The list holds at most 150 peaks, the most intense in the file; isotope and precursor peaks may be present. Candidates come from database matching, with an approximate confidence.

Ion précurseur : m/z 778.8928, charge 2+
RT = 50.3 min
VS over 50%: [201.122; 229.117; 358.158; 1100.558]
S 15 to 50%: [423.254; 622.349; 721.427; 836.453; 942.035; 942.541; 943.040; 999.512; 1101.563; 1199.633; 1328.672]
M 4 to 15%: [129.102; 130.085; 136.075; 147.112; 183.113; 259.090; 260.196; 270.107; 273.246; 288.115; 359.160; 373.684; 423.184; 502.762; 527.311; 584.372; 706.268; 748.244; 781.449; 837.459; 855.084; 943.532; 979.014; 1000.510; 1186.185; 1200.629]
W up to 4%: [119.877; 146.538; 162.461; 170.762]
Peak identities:
147.112 y_1
260.196 y_2
423.254 y_3
622.349 y_5
721.427 y_6
836.453 y_7
999.512 y_8
1100.558 y_9
1199.633 y_10
1328.672 y_11
229.117 b_2
358.158 b_3
129.102 y_1-H2O
130.085 y_1-NH3
201.122 a_2
259.090 int. EE
136.075 imm Y
359.160 b_3 iso1
837.459 y_7 iso1
1000.510 y_8 iso1
1101.563 y_9 iso1
1200.629 y_10 iso1
Possible sequences:
- VEEVTYDVAQYIK [99%]
Elemental formula: C71H109N15O24
Monoisotopic mass: 1555.7770 Da
Share of listed intensity explained: 76%
Bonds covered: 10 of 12
Neutral mass: 1555.771 Da

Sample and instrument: Sample from Homo sapiens. For these spectra the fragmentation method was HCD.